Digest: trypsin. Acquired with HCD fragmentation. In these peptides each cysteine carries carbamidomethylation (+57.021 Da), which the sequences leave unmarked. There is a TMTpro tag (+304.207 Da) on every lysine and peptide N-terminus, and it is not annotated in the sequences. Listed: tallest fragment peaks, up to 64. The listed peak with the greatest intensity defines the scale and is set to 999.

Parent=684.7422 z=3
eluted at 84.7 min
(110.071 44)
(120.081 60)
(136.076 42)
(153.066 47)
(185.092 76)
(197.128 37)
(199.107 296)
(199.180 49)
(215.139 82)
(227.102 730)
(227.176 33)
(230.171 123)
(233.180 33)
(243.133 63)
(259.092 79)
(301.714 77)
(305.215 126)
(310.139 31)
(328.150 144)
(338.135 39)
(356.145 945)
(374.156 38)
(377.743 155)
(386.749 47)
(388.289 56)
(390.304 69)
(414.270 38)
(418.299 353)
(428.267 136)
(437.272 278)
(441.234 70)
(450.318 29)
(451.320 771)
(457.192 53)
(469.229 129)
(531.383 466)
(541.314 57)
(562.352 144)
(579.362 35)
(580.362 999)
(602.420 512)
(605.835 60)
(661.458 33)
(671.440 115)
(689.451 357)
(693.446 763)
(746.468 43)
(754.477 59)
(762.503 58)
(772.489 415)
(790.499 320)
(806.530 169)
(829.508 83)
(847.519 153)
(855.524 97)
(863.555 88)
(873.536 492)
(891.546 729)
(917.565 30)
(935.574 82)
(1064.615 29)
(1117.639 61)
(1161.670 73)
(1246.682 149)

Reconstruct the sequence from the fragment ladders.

The precursor is at m/z 684.7422, its charge is 3+, and its neutral mass is 2051.205 Da.

The y series is read from the C-terminus and starts from water plus a proton (19.018):
y1 451.320: +432.302 = K(+304.21)
y2 580.362: +129.042 = E
y3 693.446: +113.084 = L/I
y4 806.530: +113.084 = L/I
y5 935.574: +129.044 = E
y6 1064.615: +129.041 = E
y7 1161.670: +97.055 = P
Subtracting the last y ion from MH+: 890.54 = residues left unassigned

Here is the b series, read from the N-terminus and starting from a proton (1.007):
b1 418.299: +417.292 = L/I with the terminal +304.21
b2 531.383: +113.084 = L/I
b3 602.420: +71.037 = A
b4 689.451: +87.031 = S
b5 790.499: +101.048 = T
b6 891.546: +101.047 = T
b8 1117.639: +226.093 = possibly E + P
b9 1246.682: +129.043 = E

The peptide comes out as LLASTTPEEILEK, calculated mass 2051.201 Da. The masses do not tell L from I, so that choice is not read from the ladders.

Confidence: secure, 99%
Assigned peaks: {"199.107": "int. TP", "199.180": "int. IL-CO", "215.139": "int. EI-CO", "227.102": "int. PE", "227.176": "int. IL", "243.133": "int. EI", "259.092": "int. EE", "305.215": "whole tag", "310.139": "int. TPE-H2O", "328.150": "int. TPE", "338.135": "int. PEE-H2O", "356.145": "int. PEE", "390.304": "a(1)", "418.299": "b(1)", "451.320": "y(1)", "457.192": "int. TPEE", "469.229": "int. PEEI", "531.383": "b(2)", "562.352": "y(2)-H2O", "580.362": "y(2)", "602.420": "b(3)", "661.458": "a(4)", "671.440": "b(4)-H2O", "689.451": "b(4)", "693.446": "y(3)", "762.503": "a(5)", "772.489": "b(5)-H2O", "790.499": "b(5)", "806.530": "y(4)", "863.555": "a(6)", "873.536": "b(6)-H2O", "891.546": "b(6)", "917.565": "y(5)-H2O", "935.574": "y(5)", "1064.615": "y(6)", "1117.639": "b(8)", "1161.670": "y(7)", "1246.682": "b(9)"}